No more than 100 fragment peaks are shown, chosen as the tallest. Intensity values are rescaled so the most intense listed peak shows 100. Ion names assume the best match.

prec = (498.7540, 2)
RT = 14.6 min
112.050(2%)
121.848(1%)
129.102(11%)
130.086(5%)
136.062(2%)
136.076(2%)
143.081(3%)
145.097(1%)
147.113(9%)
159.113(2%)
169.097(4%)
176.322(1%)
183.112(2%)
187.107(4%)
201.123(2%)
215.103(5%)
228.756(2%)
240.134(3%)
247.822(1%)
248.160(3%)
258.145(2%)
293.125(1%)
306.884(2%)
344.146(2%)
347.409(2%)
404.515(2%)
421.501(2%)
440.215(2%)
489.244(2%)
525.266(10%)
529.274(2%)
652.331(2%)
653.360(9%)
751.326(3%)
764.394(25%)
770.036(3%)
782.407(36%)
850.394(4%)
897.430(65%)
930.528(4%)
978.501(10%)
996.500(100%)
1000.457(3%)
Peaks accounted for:
m/z 129.102: y1-H2O
m/z 130.086: y1-NH3
m/z 136.076: immonium Y
m/z 147.113: y1
m/z 187.107: a2
m/z 215.103: b2
m/z 240.134: int EK-H2O
m/z 248.160: y2
m/z 258.145: int EK
m/z 344.146: b3
m/z 440.215: y7-H2O++
m/z 525.266: y4
m/z 653.360: y5
m/z 764.394: y6-H2O
m/z 782.407: y6
m/z 850.394: b7
m/z 897.430: y7
m/z 996.500: prec
Suggested sequence: VDEKNYTK
Match confidence: 0.99
Other contenders: nothing close
Modifications: none | Chemical formula: C43H69N11O16 | Mass error: +1.1 ppm | Cleavages seen: 6 of 7 | From protein: Acireductone dioxygenase (ADI1, Q9BV57) | Order not fixed by the main ion series: N5-Y6

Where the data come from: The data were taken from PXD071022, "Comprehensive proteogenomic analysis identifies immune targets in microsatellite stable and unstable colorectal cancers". Sample organism: Homo sapiens. Sample conditions: material: primary tumor tissue (colon); clinical group: gastrointestinal stromal tumor; extract: HLA class I peptides (W6/32 immunoprecipitation). No enzymatic digestion preceded the measurement of these peptides. The instrument in this experiment was Orbitrap Ascend.